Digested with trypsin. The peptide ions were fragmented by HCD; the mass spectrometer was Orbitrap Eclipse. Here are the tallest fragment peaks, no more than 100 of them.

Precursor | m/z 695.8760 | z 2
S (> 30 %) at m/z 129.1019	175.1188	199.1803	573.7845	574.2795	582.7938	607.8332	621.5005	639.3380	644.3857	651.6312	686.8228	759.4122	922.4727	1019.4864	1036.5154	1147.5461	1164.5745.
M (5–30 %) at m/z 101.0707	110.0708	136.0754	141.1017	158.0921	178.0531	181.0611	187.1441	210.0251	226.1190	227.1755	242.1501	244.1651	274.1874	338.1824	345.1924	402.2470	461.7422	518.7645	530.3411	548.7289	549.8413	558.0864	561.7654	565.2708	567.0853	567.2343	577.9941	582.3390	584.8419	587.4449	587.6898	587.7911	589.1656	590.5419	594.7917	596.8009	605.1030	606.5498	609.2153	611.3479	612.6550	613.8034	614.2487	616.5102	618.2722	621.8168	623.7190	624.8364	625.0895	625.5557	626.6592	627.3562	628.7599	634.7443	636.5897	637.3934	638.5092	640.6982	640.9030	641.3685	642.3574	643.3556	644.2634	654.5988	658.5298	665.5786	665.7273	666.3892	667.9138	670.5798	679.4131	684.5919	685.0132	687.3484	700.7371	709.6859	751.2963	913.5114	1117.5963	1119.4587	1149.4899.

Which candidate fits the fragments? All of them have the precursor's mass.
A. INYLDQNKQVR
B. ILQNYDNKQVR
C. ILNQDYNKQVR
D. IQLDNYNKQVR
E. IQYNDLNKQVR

B

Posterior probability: 0.99
Annotation: immonium Q (101.0707); immonium Y (136.0754); y1-NH3 (158.0921); y1 (175.1188); a2 (199.1803); b2 (227.1755); y2 (274.1874); y3 (402.2470); y7^2 (461.7422); y8^2 (518.7645); y4 (530.3411); y9-H2O^2 (573.7845); y9-NH3^2 (574.2795); y9^2 (582.7938); y5-NH3 (627.3562); y10^2 (639.3380); y5 (644.3857); y6 (759.4122); y7 (922.4727); y8-NH3 (1019.4864); y8 (1036.5154); y9-NH3 (1147.5461); y9 (1164.5745)